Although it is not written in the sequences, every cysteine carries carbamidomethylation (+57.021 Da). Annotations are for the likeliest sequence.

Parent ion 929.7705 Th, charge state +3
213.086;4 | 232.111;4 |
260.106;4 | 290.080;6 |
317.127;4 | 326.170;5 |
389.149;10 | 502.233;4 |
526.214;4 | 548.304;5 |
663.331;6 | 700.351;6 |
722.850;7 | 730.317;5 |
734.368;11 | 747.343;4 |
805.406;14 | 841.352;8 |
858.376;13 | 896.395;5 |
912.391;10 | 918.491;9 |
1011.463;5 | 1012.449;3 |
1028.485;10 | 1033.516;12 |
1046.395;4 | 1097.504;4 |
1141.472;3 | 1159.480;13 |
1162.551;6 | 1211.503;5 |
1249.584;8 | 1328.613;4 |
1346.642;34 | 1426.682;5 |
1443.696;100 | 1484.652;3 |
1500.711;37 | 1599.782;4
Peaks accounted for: internal VC-CO = 232.111, internal VC = 260.106, b2 = 290.080, internal CVG = 317.127, b3 = 389.149, b4 = 502.233, internal PPSED = 526.214, y5 = 548.304, y6 = 663.331, b6 = 730.317, y7 = 734.368, y8 = 805.406, b7-NH3 = 841.352, b7 = 858.376, b8-NH3 = 912.391, y9 = 918.491, b9-NH3 = 1011.463, b9 = 1028.485, y10 = 1033.516, y11 = 1162.551, y12 = 1249.584, y13 = 1346.642, y14-NH3 = 1426.682, y14 = 1443.696, y15 = 1500.711, y16 = 1599.782
Proposed peptides:
  CEVINNQAVCVGPPSEDLAADNTSVK | 99%
Monoisotopic mass: 2786.2851 Da | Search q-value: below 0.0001 | Organism: Sordaria macrospora | Neutral mass: 2786.290 Da

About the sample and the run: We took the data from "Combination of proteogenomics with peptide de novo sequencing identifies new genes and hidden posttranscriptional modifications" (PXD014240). The specimen is from Sordaria macrospora. Conditions of this sample: strain: R19027 (wild type); genotype: wild type; genome: PRJNA391581; material: mycelium; time: 7 days; medium: BMM liquid medium; method: trypsin digestion, pH 8. For digestion, trypsin was used.